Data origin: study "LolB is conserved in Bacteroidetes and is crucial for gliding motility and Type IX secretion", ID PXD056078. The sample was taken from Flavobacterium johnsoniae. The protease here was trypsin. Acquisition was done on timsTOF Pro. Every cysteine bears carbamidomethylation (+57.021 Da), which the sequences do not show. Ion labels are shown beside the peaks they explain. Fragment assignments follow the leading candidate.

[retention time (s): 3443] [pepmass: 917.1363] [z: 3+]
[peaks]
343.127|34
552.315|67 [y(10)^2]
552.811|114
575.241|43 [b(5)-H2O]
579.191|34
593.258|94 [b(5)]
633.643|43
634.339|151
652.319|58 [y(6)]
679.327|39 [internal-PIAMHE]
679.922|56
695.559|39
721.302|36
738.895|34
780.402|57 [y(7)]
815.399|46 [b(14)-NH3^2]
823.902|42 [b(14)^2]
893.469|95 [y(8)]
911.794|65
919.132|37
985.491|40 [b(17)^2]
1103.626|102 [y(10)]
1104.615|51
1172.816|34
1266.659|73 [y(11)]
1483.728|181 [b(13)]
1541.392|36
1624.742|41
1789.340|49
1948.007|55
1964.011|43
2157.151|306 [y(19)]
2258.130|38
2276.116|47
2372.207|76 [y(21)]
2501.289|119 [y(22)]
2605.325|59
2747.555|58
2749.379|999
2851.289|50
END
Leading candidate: FTENTPIAMHELVYPILQGFDSVK (confidence 0.90)
Error: +1.4 ppm | Cleavages seen: 8 of 23 | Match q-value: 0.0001 | Protein: Tyrosine--tRNA ligase (SAMN05444388_104199, A0A1M5MKE5) | Protein positions: 156-179 | Species: Flavobacterium johnsoniae | Observed mass: 2748.387 Da | Order taken from the database: F1-T2, N4-T5, P6-V13, P15-I16, G19-K24